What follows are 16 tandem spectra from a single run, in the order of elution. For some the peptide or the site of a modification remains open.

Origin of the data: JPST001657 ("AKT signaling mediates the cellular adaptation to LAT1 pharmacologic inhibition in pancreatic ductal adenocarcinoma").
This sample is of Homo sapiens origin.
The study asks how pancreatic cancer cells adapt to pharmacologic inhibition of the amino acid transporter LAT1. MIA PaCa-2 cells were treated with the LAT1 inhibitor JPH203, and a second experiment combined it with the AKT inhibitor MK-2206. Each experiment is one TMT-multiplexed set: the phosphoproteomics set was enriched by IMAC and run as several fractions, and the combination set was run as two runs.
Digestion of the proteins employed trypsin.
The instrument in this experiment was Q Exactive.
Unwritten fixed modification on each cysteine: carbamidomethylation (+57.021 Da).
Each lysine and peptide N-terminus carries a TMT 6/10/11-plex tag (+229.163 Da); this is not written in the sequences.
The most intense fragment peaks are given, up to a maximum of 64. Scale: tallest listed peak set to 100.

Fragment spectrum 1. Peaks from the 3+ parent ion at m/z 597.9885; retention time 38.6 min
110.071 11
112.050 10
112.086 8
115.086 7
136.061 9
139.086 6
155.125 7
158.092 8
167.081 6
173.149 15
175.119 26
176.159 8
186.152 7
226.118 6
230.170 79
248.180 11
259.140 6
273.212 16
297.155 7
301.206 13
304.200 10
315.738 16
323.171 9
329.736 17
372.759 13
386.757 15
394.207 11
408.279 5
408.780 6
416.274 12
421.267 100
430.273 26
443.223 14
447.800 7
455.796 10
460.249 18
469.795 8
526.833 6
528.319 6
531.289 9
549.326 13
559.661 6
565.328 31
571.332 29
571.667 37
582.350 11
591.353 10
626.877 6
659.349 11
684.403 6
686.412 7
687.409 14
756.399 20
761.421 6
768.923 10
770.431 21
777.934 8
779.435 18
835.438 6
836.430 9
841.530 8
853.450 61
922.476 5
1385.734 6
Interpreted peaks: [(175.119, "y1 +R"), (460.249, "y4 +PST"), (531.289, "y5 +A"), (659.349, "y6 +Q"), (756.399, "y7 +P"), (853.450, "y8 +P"), (301.206, "b1 +A"), (329.736, "b2²⁺ +K"), (386.757, "b3²⁺ +N"), (158.092, "y1-NH3"), (259.140, "y2-NH3"), (443.223, "y4-NH3"), (835.438, "y8-H2O"), (836.430, "y8-NH3"), (841.530, "b4-H3PO4"), (922.476, "b4-NH3"), (421.267, "b4-H3PO4²⁺"), (469.795, "b5-H3PO4²⁺"), (582.350, "b7-H3PO4²⁺"), (273.212, "a1"), (565.328, "parent-H3PO4³⁺"), (226.118, "int. PQ"), (297.155, "int. PQA"), (323.171, "int. PPQ"), (394.207, "int. PPQA"), (112.086, "imm(R-NH3)"), (230.170, "whole tag")]
Candidate: AKNS(ph)PPQAPSTR, confident
Backbone bonds with an ion: 9 of 11 | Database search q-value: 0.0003 | Protein's organism: Homo sapiens

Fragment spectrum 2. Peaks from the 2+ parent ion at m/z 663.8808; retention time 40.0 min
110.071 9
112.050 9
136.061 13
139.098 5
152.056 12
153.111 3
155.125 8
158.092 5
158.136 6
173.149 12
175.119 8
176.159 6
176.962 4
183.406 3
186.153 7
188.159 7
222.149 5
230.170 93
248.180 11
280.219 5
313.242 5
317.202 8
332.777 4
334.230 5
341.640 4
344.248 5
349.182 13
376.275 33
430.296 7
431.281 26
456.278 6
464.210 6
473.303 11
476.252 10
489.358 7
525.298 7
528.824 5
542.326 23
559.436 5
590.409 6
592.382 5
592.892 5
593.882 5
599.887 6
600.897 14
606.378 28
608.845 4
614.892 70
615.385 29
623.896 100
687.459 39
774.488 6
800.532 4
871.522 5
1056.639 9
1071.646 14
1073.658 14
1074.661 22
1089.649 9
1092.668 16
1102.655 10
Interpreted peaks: [(376.275, "y1 +K"), (489.358, "y2 +I"), (590.409, "y3 +T"), (687.459, "y4 +P"), (317.202, "b1 +S"), (473.303, "b2 +R"), (456.278, "b2-NH3"), (542.326, "b3-H3PO4"), (614.892, "parent-H3PO4²⁺"), (230.170, "whole tag")]
Candidate: SRS(ph)PTIK, confident
Backbone bonds with an ion: 6 of 6 | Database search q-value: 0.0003 | Protein's organism: Homo sapiens

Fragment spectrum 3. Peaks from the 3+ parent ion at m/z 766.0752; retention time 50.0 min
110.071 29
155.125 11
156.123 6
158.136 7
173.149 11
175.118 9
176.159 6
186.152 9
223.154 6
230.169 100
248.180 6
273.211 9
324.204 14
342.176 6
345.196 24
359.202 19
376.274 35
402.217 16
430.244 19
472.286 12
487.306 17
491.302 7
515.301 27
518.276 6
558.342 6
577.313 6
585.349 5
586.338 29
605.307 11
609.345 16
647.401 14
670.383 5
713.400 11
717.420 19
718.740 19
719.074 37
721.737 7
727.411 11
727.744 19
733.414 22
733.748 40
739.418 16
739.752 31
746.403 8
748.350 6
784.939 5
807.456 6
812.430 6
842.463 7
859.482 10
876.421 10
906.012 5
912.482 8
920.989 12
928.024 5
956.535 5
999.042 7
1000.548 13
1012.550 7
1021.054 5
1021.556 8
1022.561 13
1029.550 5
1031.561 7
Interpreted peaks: [(376.274, "y1 +K"), (491.302, "y2 +D"), (647.401, "y3 +R"), (324.204, "y3²⁺"), (859.482, "y5 +PD"), (430.244, "y5²⁺"), (345.196, "b1 +D"), (402.217, "b2 +G"), (515.301, "b3 +L"), (586.338, "b4 +A"), (812.430, "b6 +PE"), (585.349, "b7²⁺ +K"), (1029.550, "y7-H3PO4"), (670.383, "b9-H3PO4²⁺"), (487.306, "a3"), (558.342, "a4"), (733.414, "parent-H3PO4³⁺"), (230.169, "whole tag"), (733.748, "parent-H3PO4³⁺ iso1")]
Candidate: DGLAPEKTS(ph)PDRDK, probable; DGLAPEKT(ph)SPDRDK, unlikely
Positional isomers that this scan does not fully resolve.
Backbone bonds with an ion: 10 of 13 | Protein's organism: Homo sapiens

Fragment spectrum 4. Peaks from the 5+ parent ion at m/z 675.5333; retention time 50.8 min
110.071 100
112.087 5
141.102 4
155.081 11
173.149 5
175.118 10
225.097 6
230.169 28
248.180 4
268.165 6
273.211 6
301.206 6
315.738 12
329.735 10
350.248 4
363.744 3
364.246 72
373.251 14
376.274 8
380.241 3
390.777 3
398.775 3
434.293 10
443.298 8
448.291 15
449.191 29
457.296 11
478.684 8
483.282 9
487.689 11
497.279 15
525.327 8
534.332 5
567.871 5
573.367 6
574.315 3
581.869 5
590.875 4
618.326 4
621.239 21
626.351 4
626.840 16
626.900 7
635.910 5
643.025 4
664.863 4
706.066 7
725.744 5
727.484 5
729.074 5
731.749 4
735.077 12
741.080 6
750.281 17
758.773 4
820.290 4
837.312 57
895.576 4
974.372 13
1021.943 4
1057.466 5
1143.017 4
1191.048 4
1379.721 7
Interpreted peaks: [(175.118, "y1 +R"), (449.191, "y3 +CN"), (225.097, "y3²⁺"), (621.239, "y5 +GD"), (750.281, "y6 +E"), (837.312, "y7 +S"), (974.372, "y8 +H"), (487.689, "y8²⁺"), (1021.943, "y19²⁺"), (1057.466, "y20²⁺ +A"), (1191.048, "y23²⁺ +PGL"), (301.206, "b1 +A"), (329.735, "b2²⁺ +K"), (497.279, "b5²⁺ +S(ph)PA"), (574.315, "b7²⁺ +PG"), (820.290, "y7-NH3"), (478.684, "y8-H2O²⁺"), (727.484, "b3-H3PO4"), (364.246, "b3-H3PO4²⁺"), (895.576, "b5-H3PO4"), (448.291, "b5-H3PO4²⁺"), (525.327, "b7-H3PO4²⁺"), (581.869, "b8-H3PO4²⁺"), (273.211, "a1"), (155.081, "int. PG"), (268.165, "int. PGL"), (110.071, "imm(H)"), (112.087, "imm(R-NH3)"), (230.169, "whole tag")]
Candidate: AKS(ph)PAPGLASGDRPPSVSSVHSEGDCNR, probable
Backbone bonds with an ion: 12 of 27 | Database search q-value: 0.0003 | Protein's organism: Homo sapiens

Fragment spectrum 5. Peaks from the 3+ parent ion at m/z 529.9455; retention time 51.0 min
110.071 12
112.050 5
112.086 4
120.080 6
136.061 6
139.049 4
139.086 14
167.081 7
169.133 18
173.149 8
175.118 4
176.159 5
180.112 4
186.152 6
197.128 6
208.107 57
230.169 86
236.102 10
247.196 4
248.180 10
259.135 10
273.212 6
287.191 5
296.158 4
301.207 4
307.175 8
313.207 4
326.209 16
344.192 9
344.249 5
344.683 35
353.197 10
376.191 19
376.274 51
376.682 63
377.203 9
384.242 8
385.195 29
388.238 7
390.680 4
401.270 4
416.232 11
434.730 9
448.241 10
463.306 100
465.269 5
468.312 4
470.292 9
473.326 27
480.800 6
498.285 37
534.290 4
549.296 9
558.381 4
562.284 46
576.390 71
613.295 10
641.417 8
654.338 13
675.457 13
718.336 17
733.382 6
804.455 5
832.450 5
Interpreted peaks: [(376.274, "y1 +K"), (463.306, "y2 +S"), (576.390, "y3 +L"), (675.457, "y4 +V"), (377.203, "b1 +M(ox)"), (448.241, "b2 +A"), (562.284, "b3 +N"), (558.381, "y3-H2O"), (384.242, "b2-CH4SO"), (498.285, "b3-CH4SO"), (718.336, "b5-H3PO4"), (534.290, "a3"), (230.169, "whole tag")]
Candidate: M(ox)ANSS(ph)PVLSK, likely; M(ox)ANS(ph)SPVLSK, unlikely
Positional isomers that this scan does not fully resolve.
Protein's organism: Homo sapiens

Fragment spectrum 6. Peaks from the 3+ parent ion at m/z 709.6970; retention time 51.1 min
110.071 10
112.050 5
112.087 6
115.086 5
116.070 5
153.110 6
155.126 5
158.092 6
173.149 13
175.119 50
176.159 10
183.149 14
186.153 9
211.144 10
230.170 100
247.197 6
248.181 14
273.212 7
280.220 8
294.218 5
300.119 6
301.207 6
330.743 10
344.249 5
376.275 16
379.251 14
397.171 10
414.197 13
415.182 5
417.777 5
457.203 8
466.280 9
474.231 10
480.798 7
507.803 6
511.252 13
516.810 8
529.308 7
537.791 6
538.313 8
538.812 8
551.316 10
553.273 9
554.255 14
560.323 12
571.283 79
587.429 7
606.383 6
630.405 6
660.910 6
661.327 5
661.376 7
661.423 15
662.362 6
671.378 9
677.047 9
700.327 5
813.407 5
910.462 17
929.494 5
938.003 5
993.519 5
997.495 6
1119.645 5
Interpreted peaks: [(175.119, "y1 +R"), (474.231, "y4 +PSD"), (571.283, "y5 +P"), (700.327, "y6 +E"), (813.407, "y7 +L"), (910.462, "y8 +P"), (997.495, "y9 +S"), (587.429, "b1 +K"), (294.218, "b1²⁺"), (158.092, "y1-NH3"), (457.203, "y4-NH3"), (553.273, "y5-H2O"), (554.255, "y5-NH3"), (379.251, "b3-H3PO4²⁺"), (466.280, "b5-H3PO4²⁺"), (516.810, "b6-H3PO4²⁺"), (1119.645, "b7-H3PO4"), (560.323, "b7-H3PO4²⁺"), (300.119, "int. PSD"), (397.171, "int. PPSD"), (112.087, "imm(R-NH3)"), (230.170, "whole tag")]
Candidate: KTS(ph)SSTSPLEPPSDR, likely; KT(ph)SSSTSPLEPPSDR, unlikely
Positional isomers that this scan does not fully resolve.
Protein's organism: Homo sapiens

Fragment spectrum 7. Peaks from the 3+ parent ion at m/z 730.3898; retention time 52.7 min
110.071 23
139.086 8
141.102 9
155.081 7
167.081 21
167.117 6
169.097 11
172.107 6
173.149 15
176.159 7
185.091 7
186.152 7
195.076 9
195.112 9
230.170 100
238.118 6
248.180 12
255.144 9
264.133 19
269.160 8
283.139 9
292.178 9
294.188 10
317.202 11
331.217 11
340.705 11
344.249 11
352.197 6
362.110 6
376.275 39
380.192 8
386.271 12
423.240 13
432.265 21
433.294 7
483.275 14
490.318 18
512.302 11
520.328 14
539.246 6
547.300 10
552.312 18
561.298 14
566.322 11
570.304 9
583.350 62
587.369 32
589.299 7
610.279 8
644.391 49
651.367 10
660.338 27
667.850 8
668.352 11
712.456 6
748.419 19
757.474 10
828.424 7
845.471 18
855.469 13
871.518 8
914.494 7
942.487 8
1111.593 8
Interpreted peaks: [(376.275, "y1 +K"), (490.318, "y2 +N"), (587.369, "y3 +P"), (294.188, "y3²⁺"), (644.391, "y4 +G"), (757.474, "y5 +L"), (871.518, "y6 +N"), (386.271, "b1 +R"), (610.279, "b9²⁺"), (583.350, "b3-H3PO4"), (292.178, "b3-H3PO4²⁺"), (340.705, "b4-H3PO4²⁺"), (561.298, "b9-H3PO4²⁺"), (667.850, "b11-H3PO4²⁺"), (362.110, "int. S(ph)PP"), (539.246, "int. PPASGE"), (230.170, "whole tag"), (668.352, "b11-H3PO4²⁺ iso1")]
Candidate: RQS(ph)PPASGEVNLGPNK, confident
Backbone bonds with an ion: 8 of 15 | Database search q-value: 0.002 | Protein's organism: Homo sapiens

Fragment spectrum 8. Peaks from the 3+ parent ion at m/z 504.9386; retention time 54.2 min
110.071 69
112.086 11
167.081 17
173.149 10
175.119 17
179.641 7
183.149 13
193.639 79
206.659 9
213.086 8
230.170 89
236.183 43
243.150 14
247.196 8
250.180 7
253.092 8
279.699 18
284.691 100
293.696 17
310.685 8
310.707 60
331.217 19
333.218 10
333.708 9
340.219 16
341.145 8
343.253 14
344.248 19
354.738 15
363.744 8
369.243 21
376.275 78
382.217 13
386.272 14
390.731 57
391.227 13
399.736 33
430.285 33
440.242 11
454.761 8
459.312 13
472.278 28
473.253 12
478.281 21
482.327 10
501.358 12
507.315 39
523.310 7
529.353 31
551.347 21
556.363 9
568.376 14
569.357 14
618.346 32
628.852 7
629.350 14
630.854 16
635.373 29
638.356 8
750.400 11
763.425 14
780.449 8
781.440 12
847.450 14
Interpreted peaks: [(376.275, "y1 +K"), (507.315, "y2 +M"), (635.373, "y3 +Q"), (750.400, "y4 +D"), (847.450, "y5 +P"), (386.272, "b1 +R"), (193.639, "b1²⁺"), (250.180, "b2²⁺ +L"), (618.346, "y3-NH3"), (482.327, "b2-NH3"), (568.376, "b3-H3PO4"), (284.691, "b3-H3PO4²⁺"), (333.218, "b4-H3PO4²⁺"), (780.449, "b5-H3PO4"), (390.731, "b5-H3PO4²⁺"), (454.761, "b6-H3PO4²⁺"), (638.356, "a3"), (472.278, "parent-H3PO4³⁺"), (341.145, "int. PDQ"), (112.086, "imm(R-NH3)"), (230.170, "whole tag")]
Candidate: RLS(ph)PDQMK, confident
Backbone bonds with an ion: 7 of 7 | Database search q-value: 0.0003 | Protein's organism: Homo sapiens

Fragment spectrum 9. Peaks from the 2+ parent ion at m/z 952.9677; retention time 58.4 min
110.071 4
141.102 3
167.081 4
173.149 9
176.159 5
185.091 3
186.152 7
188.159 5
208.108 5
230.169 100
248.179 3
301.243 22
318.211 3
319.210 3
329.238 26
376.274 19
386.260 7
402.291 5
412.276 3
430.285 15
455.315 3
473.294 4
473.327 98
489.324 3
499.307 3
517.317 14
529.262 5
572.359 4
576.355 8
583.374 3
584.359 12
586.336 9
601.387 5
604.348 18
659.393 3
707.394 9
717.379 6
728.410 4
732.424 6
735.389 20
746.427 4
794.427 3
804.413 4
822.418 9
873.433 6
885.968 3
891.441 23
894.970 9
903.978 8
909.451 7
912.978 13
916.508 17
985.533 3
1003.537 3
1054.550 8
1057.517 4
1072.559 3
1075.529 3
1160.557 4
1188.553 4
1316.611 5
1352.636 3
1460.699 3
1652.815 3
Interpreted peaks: [(376.274, "y1 +K"), (473.327, "y2 +P"), (601.387, "y3 +Q"), (732.424, "y4 +M"), (916.508, "y6 +PS"), (329.238, "b1 +V"), (430.285, "b2 +T"), (517.317, "b3 +S"), (604.348, "b4 +S"), (735.389, "b5 +M"), (822.418, "b6 +S"), (455.315, "y2-H2O"), (583.374, "y3-H2O"), (584.359, "y3-NH3"), (985.533, "y7-H3PO4"), (1072.559, "y8-H3PO4"), (412.276, "b2-H2O"), (499.307, "b3-H2O"), (586.336, "b4-H2O"), (717.379, "b5-H2O"), (804.413, "b6-H2O"), (891.441, "b7-H3PO4"), (1075.529, "b9-H3PO4"), (301.243, "a1"), (402.291, "a2"), (489.324, "a3"), (576.355, "a4"), (707.394, "a5"), (794.427, "a6"), (903.978, "parent-H3PO4²⁺"), (167.081, "int. PS-H2O"), (185.091, "int. PS"), (230.169, "whole tag")]
Candidate: VTSSMSS(ph)PSMQPK, probable; VTSSMS(ph)SPSMQPK, unlikely
Positional isomers that this scan does not fully resolve.
Backbone bonds with an ion: 11 of 12 | Protein's organism: Homo sapiens

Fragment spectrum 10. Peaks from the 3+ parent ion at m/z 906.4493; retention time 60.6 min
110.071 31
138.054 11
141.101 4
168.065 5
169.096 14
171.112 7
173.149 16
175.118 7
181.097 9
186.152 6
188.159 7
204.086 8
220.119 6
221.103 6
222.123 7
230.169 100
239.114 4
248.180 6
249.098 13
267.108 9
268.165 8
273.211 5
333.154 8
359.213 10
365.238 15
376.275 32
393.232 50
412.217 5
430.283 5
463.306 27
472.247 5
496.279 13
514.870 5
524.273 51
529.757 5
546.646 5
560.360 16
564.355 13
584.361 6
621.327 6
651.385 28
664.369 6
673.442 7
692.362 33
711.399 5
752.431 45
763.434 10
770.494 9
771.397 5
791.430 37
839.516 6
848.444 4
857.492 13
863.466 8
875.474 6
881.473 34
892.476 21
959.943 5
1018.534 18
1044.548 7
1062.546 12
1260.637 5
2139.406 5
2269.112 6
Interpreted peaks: [(376.275, "y1 +K"), (463.306, "y2 +S"), (564.355, "y3 +T"), (651.385, "y4 +S"), (752.431, "y5 +T"), (881.473, "y6 +E"), (1018.534, "y7 +H"), (1260.637, "y9 +NQ"), (393.232, "b1 +Y"), (524.273, "b2 +M"), (621.327, "b3 +P"), (692.362, "b4 +A"), (791.430, "b5 +V"), (892.476, "b6 +T"), (863.466, "y6-H2O"), (1062.546, "b8-H3PO4"), (365.238, "a1"), (496.279, "a2"), (664.369, "a4"), (763.434, "a5"), (141.101, "int. PA-CO"), (169.096, "int. PA"), (171.112, "int. AV"), (239.114, "int. HE-CO"), (249.098, "int. HE-H2O"), (267.108, "int. HE"), (268.165, "int. PAV"), (412.217, "int. PTVN"), (110.071, "imm(H)"), (230.169, "whole tag")]
Candidate: YMPAVTST(ph)PTVNQHETSTSK, possible; YMPAVTS(ph)TPTVNQHETSTSK, unlikely; YMPAVTSTPT(ph)VNQHETSTSK, unlikely
Positional isomers that this scan does not fully resolve.
Protein's organism: Homo sapiens

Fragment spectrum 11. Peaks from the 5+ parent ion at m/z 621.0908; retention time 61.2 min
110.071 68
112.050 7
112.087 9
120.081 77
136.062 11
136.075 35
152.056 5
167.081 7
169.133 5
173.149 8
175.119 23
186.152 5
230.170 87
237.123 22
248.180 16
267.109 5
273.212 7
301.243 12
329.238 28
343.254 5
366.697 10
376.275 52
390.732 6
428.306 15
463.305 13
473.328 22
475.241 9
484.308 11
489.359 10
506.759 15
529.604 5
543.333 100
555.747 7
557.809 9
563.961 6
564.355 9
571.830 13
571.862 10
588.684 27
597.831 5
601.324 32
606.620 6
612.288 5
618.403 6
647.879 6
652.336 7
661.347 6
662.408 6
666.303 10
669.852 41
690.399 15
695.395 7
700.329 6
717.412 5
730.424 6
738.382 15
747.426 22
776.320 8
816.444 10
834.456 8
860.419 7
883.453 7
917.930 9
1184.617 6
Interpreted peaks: [(175.119, "y1 +R"), (475.241, "y3 +HY"), (366.697, "y5²⁺ +TR"), (329.238, "b1 +V"), (428.306, "b2 +V"), (543.333, "b3 +D"), (690.399, "b4 +F"), (747.426, "b5 +G"), (834.456, "b6 +S"), (557.809, "y9-H3PO4²⁺"), (601.324, "y10-H3PO4²⁺"), (669.852, "y11-H3PO4²⁺"), (738.382, "y12-H3PO4²⁺"), (860.419, "y14-H3PO4²⁺"), (917.930, "y15-H3PO4²⁺"), (816.444, "b6-H2O"), (301.243, "a1"), (662.408, "a4"), (267.109, "int. EH"), (110.071, "imm(H)"), (112.087, "imm(R-NH3)"), (120.081, "imm(F)"), (136.075, "imm(Y)"), (230.170, "whole tag")]
Candidate: VVDFGSATYDDEHHSTLVS(ph)TRHYR, possible; VVDFGSATYDDEHHST(ph)LVSTRHYR, unlikely; VVDFGSATYDDEHHSTLVST(ph)RHYR, unlikely; VVDFGSATYDDEHHS(ph)TLVSTRHYR, unlikely
Positional isomers that this scan does not fully resolve.

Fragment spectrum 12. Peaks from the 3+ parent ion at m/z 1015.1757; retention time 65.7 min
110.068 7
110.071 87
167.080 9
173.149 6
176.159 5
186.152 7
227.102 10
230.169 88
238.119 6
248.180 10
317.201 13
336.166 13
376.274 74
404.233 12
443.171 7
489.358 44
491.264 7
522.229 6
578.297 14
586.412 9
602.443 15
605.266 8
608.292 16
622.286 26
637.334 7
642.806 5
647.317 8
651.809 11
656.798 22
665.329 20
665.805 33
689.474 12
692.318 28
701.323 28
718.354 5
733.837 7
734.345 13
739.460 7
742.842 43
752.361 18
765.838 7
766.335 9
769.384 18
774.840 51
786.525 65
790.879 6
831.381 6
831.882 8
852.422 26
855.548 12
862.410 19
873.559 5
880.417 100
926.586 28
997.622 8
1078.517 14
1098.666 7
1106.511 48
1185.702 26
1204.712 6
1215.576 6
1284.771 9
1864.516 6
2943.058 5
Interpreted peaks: [(376.274, "y1 +K"), (489.358, "y2 +I"), (602.443, "y3 +L"), (689.474, "y4 +S"), (786.525, "y5 +P"), (317.201, "b1 +S"), (404.233, "b2 +S"), (491.264, "b3 +S"), (578.297, "b4 +S"), (665.329, "b5 +S"), (752.361, "b6 +S"), (880.417, "b7 +Q"), (1106.511, "b9 +PE"), (622.286, "b10²⁺ +H"), (665.805, "b11²⁺ +S"), (701.323, "b12²⁺ +A"), (774.840, "b13²⁺ +M(ox)"), (831.381, "b14²⁺ +L"), (855.548, "y6-H3PO4"), (926.586, "y7-H3PO4"), (997.622, "y8-H3PO4"), (1098.666, "y9-H3PO4"), (1185.702, "y10-H3PO4"), (1284.771, "y11-H3PO4"), (647.317, "b5-H2O"), (734.345, "b6-H2O"), (862.410, "b7-H2O"), (656.798, "b11-H2O²⁺"), (692.318, "b12-H2O²⁺"), (765.838, "b13-H2O²⁺"), (766.335, "b13-NH3²⁺"), (637.334, "a5"), (852.422, "a7"), (1078.517, "a9"), (227.102, "int. PE"), (443.171, "int. HSAM(ox)"), (522.229, "int. PEHSA"), (110.071, "imm(H)"), (230.169, "whole tag"), (831.882, "b14²⁺ iso1")]
Candidate: SSSSSSQPEHSAM(ox)LVSTAAS(ph)PSLIK, confident
Backbone bonds with an ion: 18 of 24 | Protein's organism: Homo sapiens

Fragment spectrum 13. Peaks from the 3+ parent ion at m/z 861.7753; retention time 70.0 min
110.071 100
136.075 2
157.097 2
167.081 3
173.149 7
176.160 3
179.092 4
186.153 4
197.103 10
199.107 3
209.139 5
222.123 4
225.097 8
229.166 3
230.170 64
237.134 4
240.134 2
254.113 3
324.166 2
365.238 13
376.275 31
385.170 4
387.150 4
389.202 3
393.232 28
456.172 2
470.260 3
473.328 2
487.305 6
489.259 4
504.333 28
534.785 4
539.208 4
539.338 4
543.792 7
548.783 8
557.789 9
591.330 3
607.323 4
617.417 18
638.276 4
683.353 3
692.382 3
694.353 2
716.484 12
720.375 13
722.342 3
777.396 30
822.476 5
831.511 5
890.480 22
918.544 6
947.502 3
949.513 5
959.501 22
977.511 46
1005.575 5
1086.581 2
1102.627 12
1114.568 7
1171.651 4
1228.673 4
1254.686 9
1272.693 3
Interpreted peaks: [(376.275, "y1 +K"), (504.333, "y2 +Q"), (617.417, "y3 +I"), (716.484, "y4 +V"), (831.511, "y5 +D"), (918.544, "y6 +S"), (1005.575, "y7 +S"), (1102.627, "y8 +P"), (393.232, "b1 +Y"), (591.330, "b3 +PT"), (720.375, "b4 +E"), (777.396, "b5 +G"), (890.480, "b6 +I"), (977.511, "b7 +S"), (1114.568, "b8 +H"), (557.789, "b8²⁺"), (607.323, "b9²⁺ +V"), (487.305, "y2-NH3"), (1171.651, "y9-H3PO4"), (1272.693, "y10-H3PO4"), (959.501, "b7-H2O"), (548.783, "b8-H2O²⁺"), (365.238, "a1"), (692.382, "a4"), (949.513, "a7"), (1086.581, "a8"), (197.103, "int. SH-CO"), (199.107, "int. PT"), (209.139, "int. HV-CO"), (225.097, "int. SH"), (237.134, "int. HV"), (324.166, "int. SHV"), (385.170, "int. PTEG"), (387.150, "int. PSSD"), (110.071, "imm(H)"), (136.075, "imm(Y)"), (230.170, "whole tag")]
Candidate: YPTEGISHVTS(ph)PSSDVIQK, probable; YPTEGISHVT(ph)SPSSDVIQK, unlikely
Positional isomers that this scan does not fully resolve.
Backbone bonds with an ion: 16 of 18 | Protein's organism: Homo sapiens

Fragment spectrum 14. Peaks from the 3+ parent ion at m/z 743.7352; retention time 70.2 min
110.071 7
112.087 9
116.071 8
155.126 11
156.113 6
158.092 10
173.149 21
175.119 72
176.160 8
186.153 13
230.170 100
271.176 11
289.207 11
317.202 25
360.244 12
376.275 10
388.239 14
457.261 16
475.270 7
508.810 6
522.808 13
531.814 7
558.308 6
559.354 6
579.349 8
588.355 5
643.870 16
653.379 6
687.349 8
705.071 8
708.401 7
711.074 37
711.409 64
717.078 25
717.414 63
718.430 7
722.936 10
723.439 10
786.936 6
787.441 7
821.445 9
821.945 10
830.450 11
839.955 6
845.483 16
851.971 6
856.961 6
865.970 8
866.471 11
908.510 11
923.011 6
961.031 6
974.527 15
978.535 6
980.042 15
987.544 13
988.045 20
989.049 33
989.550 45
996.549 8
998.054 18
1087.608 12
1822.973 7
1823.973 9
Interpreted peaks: [(175.119, "y1 +R"), (559.354, "y5"), (845.483, "y8 +QGT"), (974.527, "y9 +E"), (1087.608, "y10 +L"), (722.936, "y11²⁺ +K"), (317.202, "b1 +S"), (388.239, "b2 +A"), (475.270, "b3 +S"), (158.092, "y1-NH3"), (271.176, "y2-NH3"), (457.261, "b3-H2O"), (558.308, "b4-H3PO4"), (687.349, "b5-H3PO4"), (522.808, "b6-H3PO4²⁺"), (579.349, "b7-H3PO4²⁺"), (643.870, "b8-H3PO4²⁺"), (786.936, "b11-H3PO4²⁺"), (830.450, "b12-H3PO4²⁺"), (865.970, "b13-H3PO4²⁺"), (289.207, "a1"), (360.244, "a2"), (711.074, "parent-H3PO4³⁺"), (112.087, "imm(R-NH3)"), (230.170, "whole tag"), (711.409, "parent-H3PO4³⁺ iso1"), (723.439, "y11²⁺ iso1"), (787.441, "b11-H3PO4²⁺ iso1"), (866.471, "b13-H3PO4²⁺ iso1")]
Candidate: SAST(ph)EKLEQGTSALIR, probable; SAS(ph)TEKLEQGTSALIR, unlikely
Positional isomers that this scan does not fully resolve.
Backbone bonds with an ion: 9 of 15 | Protein's organism: Homo sapiens

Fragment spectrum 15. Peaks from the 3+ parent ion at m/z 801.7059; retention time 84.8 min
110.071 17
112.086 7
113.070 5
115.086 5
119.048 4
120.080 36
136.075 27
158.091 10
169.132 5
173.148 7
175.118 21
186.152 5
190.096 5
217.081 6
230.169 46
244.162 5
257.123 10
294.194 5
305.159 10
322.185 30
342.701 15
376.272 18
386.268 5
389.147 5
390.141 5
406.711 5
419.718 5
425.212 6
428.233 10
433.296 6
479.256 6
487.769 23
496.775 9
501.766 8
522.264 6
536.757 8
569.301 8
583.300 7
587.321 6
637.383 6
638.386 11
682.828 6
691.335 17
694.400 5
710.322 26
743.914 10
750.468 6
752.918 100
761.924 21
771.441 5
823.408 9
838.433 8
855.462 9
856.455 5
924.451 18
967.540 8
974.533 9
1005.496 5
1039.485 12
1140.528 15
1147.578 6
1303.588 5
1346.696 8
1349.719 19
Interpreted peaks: [(175.118, "y1 +R"), (322.185, "y2 +F"), (522.264, "y4 +AE"), (710.322, "y6 +GM"), (823.408, "y7 +L"), (924.451, "y8 +T"), (1039.485, "y9 +D"), (1140.528, "y10 +T"), (1303.588, "y11 +Y"), (386.268, "b1 +R"), (244.162, "b2²⁺ +T"), (158.091, "y1-NH3"), (305.159, "y2-NH3"), (342.701, "b4-H3PO4²⁺"), (855.462, "b6-H3PO4"), (428.233, "b6-H3PO4²⁺"), (501.766, "b7-H3PO4²⁺"), (583.300, "b8-H3PO4²⁺"), (691.335, "b10-H3PO4²⁺"), (389.147, "int. GMAE"), (112.086, "imm(R-NH3)"), (120.080, "imm(F)"), (136.075, "imm(Y)"), (230.169, "whole tag")]
Candidate: RTQS(ph)GNFYTDTLGMAEFR, probable; RT(ph)QSGNFYTDTLGMAEFR, unlikely
Positional isomers that this scan does not fully resolve.
Backbone bonds with an ion: 11 of 17 | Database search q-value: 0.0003 | Protein's organism: Homo sapiens

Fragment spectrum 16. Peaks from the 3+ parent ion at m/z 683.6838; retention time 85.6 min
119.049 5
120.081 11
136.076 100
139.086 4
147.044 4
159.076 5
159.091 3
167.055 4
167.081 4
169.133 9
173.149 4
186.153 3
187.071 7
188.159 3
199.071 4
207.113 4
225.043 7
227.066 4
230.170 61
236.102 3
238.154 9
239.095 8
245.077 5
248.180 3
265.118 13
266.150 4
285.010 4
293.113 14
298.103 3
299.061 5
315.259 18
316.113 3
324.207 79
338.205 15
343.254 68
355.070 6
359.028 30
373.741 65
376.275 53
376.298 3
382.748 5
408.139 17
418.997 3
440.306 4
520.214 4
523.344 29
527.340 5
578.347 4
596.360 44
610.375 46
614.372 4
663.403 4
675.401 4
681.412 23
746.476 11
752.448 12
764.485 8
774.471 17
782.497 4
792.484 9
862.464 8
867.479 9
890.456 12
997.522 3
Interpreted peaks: [(376.275, "y1 +K"), (523.344, "y2 +F"), (610.375, "y3 +S"), (681.412, "y4 +A"), (752.448, "y5 +A"), (867.479, "y6 +D"), (343.254, "b1 +L"), (440.306, "b2 +P"), (527.340, "b3 +S"), (890.456, "b6 +S(ph)PV"), (663.403, "y4-H2O"), (596.360, "b4-H3PO4"), (792.484, "b6-H3PO4"), (315.259, "a1"), (862.464, "a6"), (159.076, "int. AS"), (187.071, "int. DA"), (227.066, "int. ED-H2O"), (245.077, "int. ED"), (265.118, "int. YE-CO"), (293.113, "int. YE"), (298.103, "int. EDA-H2O"), (316.113, "int. EDA"), (408.139, "int. YED"), (120.081, "imm(F)"), (136.076, "imm(Y)"), (230.170, "whole tag")]
Candidate: LPSS(ph)PVYEDAASFK, confident
Backbone bonds with an ion: 10 of 13 | Protein's organism: Homo sapiens